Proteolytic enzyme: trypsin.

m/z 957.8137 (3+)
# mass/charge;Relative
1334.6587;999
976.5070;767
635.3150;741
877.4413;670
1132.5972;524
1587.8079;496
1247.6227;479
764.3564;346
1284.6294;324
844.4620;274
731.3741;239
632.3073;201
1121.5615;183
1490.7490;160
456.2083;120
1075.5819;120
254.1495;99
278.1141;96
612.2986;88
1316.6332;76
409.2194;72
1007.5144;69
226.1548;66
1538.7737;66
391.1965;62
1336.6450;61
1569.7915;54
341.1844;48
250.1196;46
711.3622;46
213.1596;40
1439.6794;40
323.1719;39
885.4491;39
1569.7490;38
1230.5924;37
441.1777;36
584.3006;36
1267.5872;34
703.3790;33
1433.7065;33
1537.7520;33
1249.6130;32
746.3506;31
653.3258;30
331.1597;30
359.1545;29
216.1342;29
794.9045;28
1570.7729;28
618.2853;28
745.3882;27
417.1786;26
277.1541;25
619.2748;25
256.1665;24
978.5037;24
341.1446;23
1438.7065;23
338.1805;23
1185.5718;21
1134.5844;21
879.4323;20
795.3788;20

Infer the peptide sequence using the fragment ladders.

The precursor is at m/z 957.8137, its charge is 3+, and its neutral mass is 2870.419 Da.

The y-ion series, read from the C-terminus, with a start of 19.018 (water plus a proton):
y2 338.1805: +319.1627 = perhaps R + Y (order unknown)
y3 409.2194: +71.0389 = A
y5 635.3150: +226.0956 = perhaps E + P (order unknown)
y6 764.3564: +129.0414 = E
y7 877.4413: +113.0849 = L/I
y8 976.5070: +99.0657 = V
y9 1075.5819: +99.0749 = V
y10 1132.5972: +57.0153 = G
y11 1247.6227: +115.0255 = tentatively D
y12 1334.6587: +87.0360 = S
y? 1490.7490: +156.0903 = perhaps R, or G + V (order unknown)
y? 1587.8079: +97.0589 = P
Beyond the last y ion, up to the whole peptide (MH+): 1283.62 = an unassigned stretch

b series, read from the N-terminus, starting from a proton (1.007):
b2 216.1342: +215.1269 = perhaps K + S (order unknown)
b? 632.3073: +416.1731 = an unassigned stretch
b? 731.3741: +99.0668 = V
b? 844.4620: +113.0879 = L/I
b? 1007.5144: +163.0524 = Y
b? 1121.5615: +114.0471 = N
b? 1284.6294: +163.0679 = Y
b? 1438.7065: +154.0771 = perhaps G + P (order unknown)

Across the two ladders, b 1438.7065 to the complement of y 1490.7490: 57.02 = G
Across the two ladders, b 1438.7065 to the complement of y 1334.6587: 99.07 = V

Together the steps give <gap 215.1269><gap 416.1731>VLYNYPGVS<gap 115.0255>GVVLE<gap 226.0956>A<gap 319.1627>, with each open stretch written as its mass. I and L are not distinguished.

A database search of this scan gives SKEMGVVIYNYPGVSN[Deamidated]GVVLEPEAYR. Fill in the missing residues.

215.1269 Da is SK, whose residues add up to 215.127.
416.1731 Da is EMGV, whose residues add up to 416.173.
115.0255 Da is N[Deamidated], whose residues add up to 115.027.
226.0956 Da is PE, whose residues add up to 226.095.
319.1627 Da is YR, whose residues add up to 319.164.
Whole peptide: calculated 2870.416 Da, measured 2870.419.

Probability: 0.99
Fragment ions: 213.1596 (int. VI); 216.1342 (b2+); 250.1196 (int. YN-CO); 254.1495 (int. PGV); 256.1665 (int. GVV); 277.1541 (int. IY); 278.1141 (int. YN); 338.1805 (y2+); 341.1844 (int. PGVS); 359.1545 (int. GVSN[Deamidated]); 391.1965 (int. IYN); 409.2194 (y3+); 417.1786 (int. EMGV); 441.1777 (int. YNY); 456.2083 (int. PGVSN[Deamidated]); 618.2853 (y5-NH3+); 632.3073 (b6+); 635.3150 (y5+); 703.3790 (a7+); 731.3741 (b7+); 746.3506 (y6-H2O+); 764.3564 (y6+); 844.4620 (b8+); 877.4413 (y7+); 976.5070 (y8+); 1007.5144 (b9+); 1075.5819 (y9+); 1121.5615 (b10+); 1132.5972 (y10+); 1230.5924 (y11-NH3+); 1247.6227 (y11+); 1267.5872 (b11-NH3+); 1284.6294 (b11+); 1316.6332 (y12-H2O+); 1334.6587 (y12+); 1438.7065 (b13+); 1490.7490 (y14+); 1537.7520 (b14+); 1569.7915 (y15-H2O+); 1570.7729 (y15-NH3+); 1587.8079 (y15+)